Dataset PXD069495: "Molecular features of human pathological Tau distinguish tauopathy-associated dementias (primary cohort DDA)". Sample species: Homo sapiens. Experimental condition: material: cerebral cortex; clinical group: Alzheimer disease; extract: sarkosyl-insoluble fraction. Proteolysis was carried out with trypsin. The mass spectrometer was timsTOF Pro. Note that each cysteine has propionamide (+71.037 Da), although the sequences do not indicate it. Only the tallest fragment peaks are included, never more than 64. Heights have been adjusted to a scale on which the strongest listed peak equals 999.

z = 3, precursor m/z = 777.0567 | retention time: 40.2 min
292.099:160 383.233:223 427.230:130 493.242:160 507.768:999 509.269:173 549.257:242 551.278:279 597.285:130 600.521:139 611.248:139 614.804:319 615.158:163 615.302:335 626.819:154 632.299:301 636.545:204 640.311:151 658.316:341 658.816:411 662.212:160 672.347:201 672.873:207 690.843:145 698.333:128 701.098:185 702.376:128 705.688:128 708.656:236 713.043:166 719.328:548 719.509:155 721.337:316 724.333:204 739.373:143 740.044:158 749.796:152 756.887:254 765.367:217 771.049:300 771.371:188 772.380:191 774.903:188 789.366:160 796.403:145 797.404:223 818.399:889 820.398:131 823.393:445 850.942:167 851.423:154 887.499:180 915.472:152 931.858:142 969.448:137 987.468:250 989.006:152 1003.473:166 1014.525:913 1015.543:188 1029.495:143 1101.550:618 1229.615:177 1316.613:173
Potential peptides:
1) TDHGAEIVYK(+114.04)SPVVSGDTSPR	0.90
Modifications: a diglycine remnant of ubiquitin on K10
Formula: C99H157N29O36
Theoretical neutral mass: 2328.1346 Da
Share of listed intensity explained: 55%
Bond coverage: 10 of 20
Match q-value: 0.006
Protein: Microtubule-associated protein tau (MAPT, P10636)
Protein positions: 703-723
Neutral mass: 2328.148 Da
Order taken from the database: T1-E6, P12-V13, G16-S19, P20-R21
Fragment annotation: 632.299 is y6, 719.328 is y7, 818.399 is y8, 1014.525 is y10, 507.768 is y10^2+, 1101.550 is y11, 551.278 is y11^2+, 672.347 is y12^2+, 611.248 is b6, 724.333 is b7, 823.393 is b8, 614.804 is b10^2+, 658.316 is b11^2+, 1029.495 is b19^2+, 850.942 is y15-H2O^2+, 915.472 is y16-H2O^2+, 698.333 is b12-NH3^2+, 797.404 is b14-NH3^2+, 771.049 is parent-H2O^3+, 771.371 is parent-NH3^3+, 427.230 is internal K(+114.04)SP, 493.242 is internal YK(+114.04)S, 615.302 is b10^2+ isotope, 658.816 is b11^2+ isotope